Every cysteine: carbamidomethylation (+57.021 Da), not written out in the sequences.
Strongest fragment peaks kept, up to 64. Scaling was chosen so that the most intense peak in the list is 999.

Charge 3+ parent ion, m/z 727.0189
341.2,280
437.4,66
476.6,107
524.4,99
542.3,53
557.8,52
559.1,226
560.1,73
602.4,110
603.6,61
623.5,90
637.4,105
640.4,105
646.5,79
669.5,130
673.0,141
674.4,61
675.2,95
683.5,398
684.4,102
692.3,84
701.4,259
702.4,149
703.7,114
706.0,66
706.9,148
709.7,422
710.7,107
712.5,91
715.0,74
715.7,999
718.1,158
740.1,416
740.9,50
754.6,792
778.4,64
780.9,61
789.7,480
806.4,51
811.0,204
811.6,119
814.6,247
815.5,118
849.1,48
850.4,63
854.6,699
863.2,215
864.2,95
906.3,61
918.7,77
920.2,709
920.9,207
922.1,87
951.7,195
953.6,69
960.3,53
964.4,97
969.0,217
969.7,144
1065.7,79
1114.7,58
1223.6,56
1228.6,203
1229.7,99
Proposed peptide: RICESCGTTYHLVFNPPK
Estimated confidence: confident, 99%
PTMs: only the fixed ones
Chemical formula: C95H147N27O28S2
Theoretical neutral mass: 2178.0350 Da
Backbone bonds with an ion: 11 of 17
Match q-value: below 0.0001
Protein's organism: Staphylococcus aureus
Neutral mass: 2178.035 Da
Fragment matches: 341.2 y3+, 437.4 y4-H2O+, 476.6 y8++, 524.4 b9-H2O++, 542.3 b4-NH3+, 557.8 y9++, 559.1 b4+, 560.1 b4+ iso1, 602.4 y5+, 637.4 y16+++, 646.5 b5+, 674.4 b11-H2O++, 683.5 b11++, 701.4 y6+, 702.4 y6+ iso1, 740.1 b12++, 778.4 a6+, 789.7 b13++, 806.4 b6+, 811.0 y14++, 814.6 y7+, 815.5 y7+ iso1, 863.2 b7+ or b14++, 920.2 b15++, 951.7 y8+, 964.4 b8+, 1065.7 b9+, 1114.7 y9+, 1228.6 b10+, 1229.7 b10+ iso1

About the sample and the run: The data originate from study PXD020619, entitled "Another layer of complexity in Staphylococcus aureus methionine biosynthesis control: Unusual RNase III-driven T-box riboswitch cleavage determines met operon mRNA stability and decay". Taxon: Staphylococcus aureus subsp. aureus str. Newman. Proteins were subjected to digestion with trypsin. Spectra were acquired by CID fragmentation. Fragment m/z values are accurate only to about 0.5.